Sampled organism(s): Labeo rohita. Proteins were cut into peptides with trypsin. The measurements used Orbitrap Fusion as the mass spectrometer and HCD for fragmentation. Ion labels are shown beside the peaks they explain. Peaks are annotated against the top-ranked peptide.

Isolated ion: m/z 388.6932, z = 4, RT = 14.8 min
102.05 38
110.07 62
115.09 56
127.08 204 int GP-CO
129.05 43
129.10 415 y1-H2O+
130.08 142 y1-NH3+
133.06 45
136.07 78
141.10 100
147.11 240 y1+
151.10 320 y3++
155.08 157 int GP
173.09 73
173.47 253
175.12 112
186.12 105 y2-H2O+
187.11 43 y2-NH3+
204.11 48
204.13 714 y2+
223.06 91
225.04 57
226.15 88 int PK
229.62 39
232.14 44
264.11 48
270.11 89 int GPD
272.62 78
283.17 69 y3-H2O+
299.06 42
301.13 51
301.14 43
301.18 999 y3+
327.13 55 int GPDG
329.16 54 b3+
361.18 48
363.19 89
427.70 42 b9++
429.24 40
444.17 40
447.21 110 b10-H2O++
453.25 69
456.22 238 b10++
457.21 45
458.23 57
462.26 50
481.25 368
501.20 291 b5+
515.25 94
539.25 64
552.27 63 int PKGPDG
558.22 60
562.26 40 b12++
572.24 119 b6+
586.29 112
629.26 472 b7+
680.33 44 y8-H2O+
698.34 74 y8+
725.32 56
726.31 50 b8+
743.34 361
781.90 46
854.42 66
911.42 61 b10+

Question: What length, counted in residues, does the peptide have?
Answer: 17 residues in total.

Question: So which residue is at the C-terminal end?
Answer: K = lysine.

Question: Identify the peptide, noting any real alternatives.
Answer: GDRGDAGPKGPDGAPGK
ID confidence: 99%

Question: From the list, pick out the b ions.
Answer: b3, b5, b6, b7, b8, b9, b10 and b12.

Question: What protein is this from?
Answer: Collagen alpha-1(I) chain (H4Q32_017025, A0ABQ8M7K3), residues 724 to 740 (not unique: other genes encoding it, 1).

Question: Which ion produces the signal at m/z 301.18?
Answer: For m/z 301.18, the assignment is y3+: the last 3 residues (PGK), charge 1+.

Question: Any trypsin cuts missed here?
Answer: The missed-cleavage count is 2, with no cut after R3 and K9.